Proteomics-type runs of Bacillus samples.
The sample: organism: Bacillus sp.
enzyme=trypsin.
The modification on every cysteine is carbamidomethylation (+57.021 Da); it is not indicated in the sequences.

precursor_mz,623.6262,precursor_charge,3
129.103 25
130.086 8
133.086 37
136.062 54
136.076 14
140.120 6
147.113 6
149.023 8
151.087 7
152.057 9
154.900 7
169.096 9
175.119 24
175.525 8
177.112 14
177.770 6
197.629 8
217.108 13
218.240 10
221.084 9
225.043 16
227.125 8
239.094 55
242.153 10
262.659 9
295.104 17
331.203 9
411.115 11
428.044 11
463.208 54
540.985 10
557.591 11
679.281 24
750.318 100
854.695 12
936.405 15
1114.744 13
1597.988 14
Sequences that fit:
1. AAVLCFAAESVATDCQR (confidence 90%)
Modifications: only the fixed ones | Formula: C77H125N23O27S2 | Theoretical neutral mass: 1867.8557 Da | Precursor mass error: +0.6 ppm | Bond coverage: 6 of 16 | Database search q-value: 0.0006 | Measured neutral mass: 1867.857 Da | Order not shown by the fragments: A1-V3, L4-E9, S10-V11, T13-D14, C15-Q16
Peak assignments: y(6) (750.318), y(3) (463.208), y(5) (679.281), y(1) (175.119), y(8) (936.405), b(3) (242.153)